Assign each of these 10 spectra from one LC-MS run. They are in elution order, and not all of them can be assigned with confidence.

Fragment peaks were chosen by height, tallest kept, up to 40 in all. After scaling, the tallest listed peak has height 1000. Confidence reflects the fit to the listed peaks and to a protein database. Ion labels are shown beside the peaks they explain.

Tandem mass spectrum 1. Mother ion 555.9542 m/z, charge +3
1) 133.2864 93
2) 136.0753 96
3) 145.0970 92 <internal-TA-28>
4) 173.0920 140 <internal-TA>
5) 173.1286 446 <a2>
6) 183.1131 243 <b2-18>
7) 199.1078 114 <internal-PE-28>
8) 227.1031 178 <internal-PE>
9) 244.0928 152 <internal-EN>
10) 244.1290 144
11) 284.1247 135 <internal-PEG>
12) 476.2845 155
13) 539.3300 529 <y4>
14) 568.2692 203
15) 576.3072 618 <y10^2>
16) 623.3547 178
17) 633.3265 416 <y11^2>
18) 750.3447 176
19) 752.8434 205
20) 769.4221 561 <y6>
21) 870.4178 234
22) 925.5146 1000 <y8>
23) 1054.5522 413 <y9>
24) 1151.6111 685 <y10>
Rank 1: VTAENPEGVTEHK(fo)VK - very weak, 35%; alternatively something unlisted - moderate, 65%

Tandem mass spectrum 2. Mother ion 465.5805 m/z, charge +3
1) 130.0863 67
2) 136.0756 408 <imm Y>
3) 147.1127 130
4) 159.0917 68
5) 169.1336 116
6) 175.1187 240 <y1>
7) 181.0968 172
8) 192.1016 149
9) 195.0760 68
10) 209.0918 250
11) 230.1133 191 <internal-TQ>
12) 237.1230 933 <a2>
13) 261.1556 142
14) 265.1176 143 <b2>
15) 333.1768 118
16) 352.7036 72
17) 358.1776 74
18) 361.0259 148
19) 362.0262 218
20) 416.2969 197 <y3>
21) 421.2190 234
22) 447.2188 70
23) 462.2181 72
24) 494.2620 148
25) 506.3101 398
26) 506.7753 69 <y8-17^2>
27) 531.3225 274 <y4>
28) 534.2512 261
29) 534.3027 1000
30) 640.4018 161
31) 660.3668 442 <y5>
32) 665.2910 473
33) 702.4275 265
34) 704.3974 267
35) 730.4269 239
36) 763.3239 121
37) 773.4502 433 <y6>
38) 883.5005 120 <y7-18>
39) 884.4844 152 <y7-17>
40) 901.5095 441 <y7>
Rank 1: TYTQQLEDLKR - very strong, 99%
Elemental formula: C60H99N17O21; Mass error: -0.3 ppm; Protein: Myosin-7 (Myh7, Q91Z83); Order not shown by the fragments: T1-Y2, T3-Q4, L9-K10

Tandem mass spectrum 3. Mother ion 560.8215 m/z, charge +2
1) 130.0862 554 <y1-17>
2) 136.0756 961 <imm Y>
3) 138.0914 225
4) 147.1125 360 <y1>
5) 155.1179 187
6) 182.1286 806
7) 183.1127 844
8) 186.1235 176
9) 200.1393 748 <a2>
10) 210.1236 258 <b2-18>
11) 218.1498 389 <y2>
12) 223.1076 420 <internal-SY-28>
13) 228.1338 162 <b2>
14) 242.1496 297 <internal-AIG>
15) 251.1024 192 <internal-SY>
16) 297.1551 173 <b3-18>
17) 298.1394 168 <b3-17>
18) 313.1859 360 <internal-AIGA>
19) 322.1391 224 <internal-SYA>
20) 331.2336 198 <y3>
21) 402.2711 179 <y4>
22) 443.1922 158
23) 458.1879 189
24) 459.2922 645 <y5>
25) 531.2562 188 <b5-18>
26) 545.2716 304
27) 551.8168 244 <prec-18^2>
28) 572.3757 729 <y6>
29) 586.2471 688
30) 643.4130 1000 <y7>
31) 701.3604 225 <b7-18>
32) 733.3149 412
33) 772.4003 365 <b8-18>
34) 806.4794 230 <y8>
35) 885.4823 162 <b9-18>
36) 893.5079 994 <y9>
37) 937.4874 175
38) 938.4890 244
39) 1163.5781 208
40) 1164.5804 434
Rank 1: QVSYAIGALAK - very strong, 99%
Elemental formula: C51H85N13O15; Mass error: -0.3 ppm; Protein: Myosin-7 (Myh7, Q91Z83); Order not shown by the fragments: Q1-V2

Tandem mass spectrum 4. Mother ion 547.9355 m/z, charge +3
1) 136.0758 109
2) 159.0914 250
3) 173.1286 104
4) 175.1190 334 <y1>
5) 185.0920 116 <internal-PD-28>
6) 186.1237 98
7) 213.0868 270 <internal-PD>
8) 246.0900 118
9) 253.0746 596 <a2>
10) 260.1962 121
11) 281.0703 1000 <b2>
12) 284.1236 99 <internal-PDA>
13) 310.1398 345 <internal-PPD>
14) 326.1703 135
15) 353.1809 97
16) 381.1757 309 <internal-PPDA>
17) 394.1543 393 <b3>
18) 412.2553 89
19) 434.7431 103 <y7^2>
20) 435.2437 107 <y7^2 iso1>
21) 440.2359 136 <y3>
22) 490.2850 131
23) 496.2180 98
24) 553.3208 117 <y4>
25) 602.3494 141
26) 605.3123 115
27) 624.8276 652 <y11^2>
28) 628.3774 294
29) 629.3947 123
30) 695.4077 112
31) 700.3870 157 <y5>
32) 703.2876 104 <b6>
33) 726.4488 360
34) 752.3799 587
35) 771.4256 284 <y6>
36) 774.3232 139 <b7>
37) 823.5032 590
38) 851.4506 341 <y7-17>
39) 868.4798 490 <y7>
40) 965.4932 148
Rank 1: C(pyrocam)HIPPDAPAFIQHR - moderate, 75%; alternatively something unlisted - very weak, 25%

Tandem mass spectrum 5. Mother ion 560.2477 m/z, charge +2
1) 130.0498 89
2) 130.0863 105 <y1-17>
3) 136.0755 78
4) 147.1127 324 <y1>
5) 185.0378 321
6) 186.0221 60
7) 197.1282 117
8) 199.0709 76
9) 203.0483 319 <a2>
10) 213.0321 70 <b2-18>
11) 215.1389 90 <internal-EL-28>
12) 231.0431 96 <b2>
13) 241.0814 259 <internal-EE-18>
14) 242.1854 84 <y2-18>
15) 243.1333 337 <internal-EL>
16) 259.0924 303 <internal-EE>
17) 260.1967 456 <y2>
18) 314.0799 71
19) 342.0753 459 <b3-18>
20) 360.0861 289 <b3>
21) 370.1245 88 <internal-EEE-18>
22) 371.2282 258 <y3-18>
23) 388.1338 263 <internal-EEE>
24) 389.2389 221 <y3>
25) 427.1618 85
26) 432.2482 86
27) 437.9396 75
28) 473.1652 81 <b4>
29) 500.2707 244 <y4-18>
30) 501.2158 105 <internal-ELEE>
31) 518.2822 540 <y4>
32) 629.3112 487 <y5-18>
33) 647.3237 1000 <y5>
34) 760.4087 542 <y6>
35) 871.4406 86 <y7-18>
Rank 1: C(pyrocam)SELEEELK - moderate, 75%; alternatively something unlisted - very weak, 25%

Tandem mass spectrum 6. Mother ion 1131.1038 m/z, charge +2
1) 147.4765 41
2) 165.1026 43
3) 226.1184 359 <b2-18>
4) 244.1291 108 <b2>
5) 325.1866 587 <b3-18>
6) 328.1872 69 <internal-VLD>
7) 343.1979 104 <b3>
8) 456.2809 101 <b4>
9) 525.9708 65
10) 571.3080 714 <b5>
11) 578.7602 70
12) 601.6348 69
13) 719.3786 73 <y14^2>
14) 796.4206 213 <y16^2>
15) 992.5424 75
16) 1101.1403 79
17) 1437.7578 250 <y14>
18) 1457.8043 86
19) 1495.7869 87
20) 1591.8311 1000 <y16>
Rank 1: (cam)-VSVLDVPGPPGPIEISNVSAEK - weak, 40%; alternatively something unlisted - weak, 60%

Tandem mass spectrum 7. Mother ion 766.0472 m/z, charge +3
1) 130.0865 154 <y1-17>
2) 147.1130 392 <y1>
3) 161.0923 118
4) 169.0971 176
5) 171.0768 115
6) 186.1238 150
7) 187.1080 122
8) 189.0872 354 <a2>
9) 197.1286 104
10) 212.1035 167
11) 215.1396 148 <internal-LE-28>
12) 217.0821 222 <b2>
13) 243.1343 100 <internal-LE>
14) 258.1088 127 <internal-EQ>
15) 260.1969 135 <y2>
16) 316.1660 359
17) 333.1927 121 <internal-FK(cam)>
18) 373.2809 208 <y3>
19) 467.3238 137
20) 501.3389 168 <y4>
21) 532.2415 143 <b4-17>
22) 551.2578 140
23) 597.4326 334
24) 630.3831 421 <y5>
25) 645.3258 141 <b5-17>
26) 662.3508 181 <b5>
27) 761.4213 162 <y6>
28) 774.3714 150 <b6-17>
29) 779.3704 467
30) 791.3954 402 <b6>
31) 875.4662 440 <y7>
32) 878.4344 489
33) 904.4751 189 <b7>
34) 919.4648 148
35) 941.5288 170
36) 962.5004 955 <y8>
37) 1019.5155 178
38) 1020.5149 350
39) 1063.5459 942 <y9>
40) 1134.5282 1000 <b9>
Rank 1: SEFK(cam)LELDDVTSNMEQIIK - weak, 40%; alternatively (cam)-SEFKLELDDVTSNMEQIIK - very weak, 30%; alternatively something unlisted - very weak, 30%
The peaks do not settle the modification site.

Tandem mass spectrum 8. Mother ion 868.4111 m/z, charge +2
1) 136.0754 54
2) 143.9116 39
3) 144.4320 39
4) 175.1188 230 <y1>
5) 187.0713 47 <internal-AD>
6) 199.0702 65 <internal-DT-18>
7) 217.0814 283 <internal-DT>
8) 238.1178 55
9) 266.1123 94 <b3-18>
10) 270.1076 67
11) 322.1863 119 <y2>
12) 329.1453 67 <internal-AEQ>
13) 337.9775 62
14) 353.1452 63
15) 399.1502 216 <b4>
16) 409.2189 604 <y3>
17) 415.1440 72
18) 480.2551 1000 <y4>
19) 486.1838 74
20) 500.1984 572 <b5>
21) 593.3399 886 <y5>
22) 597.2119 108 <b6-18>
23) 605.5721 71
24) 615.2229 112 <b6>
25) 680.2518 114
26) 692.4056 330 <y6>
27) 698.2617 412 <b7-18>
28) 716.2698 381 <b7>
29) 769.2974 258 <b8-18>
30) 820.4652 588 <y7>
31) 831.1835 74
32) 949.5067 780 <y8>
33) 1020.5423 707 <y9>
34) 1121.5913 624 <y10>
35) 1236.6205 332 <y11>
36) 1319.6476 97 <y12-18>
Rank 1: E(-h2o)TADTDTAEQVIASFR - very weak, 30%; alternatively ET(-h2o)ADTDTAEQVIASFR - very weak, 30%; alternatively ETADT(-h2o)DTAEQVIASFR - very weak, 15%; alternatively ETAD(-h2o)TDTAEQVIASFR - very weak, 10%
The peaks do not settle the modification site.
Protein: Alpha-actinin-2 (Actn2, Q9JI91)

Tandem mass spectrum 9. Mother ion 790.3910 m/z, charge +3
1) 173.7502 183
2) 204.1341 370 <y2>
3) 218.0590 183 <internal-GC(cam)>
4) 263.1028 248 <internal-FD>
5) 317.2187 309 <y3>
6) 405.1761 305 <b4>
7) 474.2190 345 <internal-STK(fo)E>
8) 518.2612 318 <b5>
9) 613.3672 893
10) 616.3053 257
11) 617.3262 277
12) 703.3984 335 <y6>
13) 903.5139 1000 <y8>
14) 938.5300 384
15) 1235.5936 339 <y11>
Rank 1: AAFDIFVLGAEDGC(cam)ISTK(fo)ELGK - weak, 40%; alternatively something unlisted - weak, 60%

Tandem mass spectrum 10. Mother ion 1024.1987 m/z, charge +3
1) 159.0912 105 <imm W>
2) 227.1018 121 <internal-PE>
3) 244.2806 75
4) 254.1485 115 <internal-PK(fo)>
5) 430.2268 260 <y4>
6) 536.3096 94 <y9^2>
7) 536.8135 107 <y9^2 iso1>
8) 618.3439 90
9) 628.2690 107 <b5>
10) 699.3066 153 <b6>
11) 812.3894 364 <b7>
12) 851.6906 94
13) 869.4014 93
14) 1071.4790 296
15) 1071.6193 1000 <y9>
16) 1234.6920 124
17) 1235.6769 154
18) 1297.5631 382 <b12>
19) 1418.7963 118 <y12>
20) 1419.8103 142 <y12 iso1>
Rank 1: SPWEQAIGSDPELLEALYPK(fo)LFKPEGK - very weak, 25%; alternatively SPWEQAIGSDPELLEALYPKLFK(fo)PEGK - very weak, 10%; alternatively something unlisted - moderate, 65%
The peaks do not settle the modification site.

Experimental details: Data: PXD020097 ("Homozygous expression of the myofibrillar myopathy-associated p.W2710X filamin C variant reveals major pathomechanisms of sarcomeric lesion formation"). Taxonomy: Mus musculus. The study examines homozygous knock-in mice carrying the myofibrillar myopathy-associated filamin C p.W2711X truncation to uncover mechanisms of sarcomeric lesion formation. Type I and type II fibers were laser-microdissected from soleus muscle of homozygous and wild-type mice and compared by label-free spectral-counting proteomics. The sample: material: soleus muscle fiber sarcoplasm, laser-microdissected; extract: tryptic digest. The protease used was trypsin. Spectrometer: Q Exactive.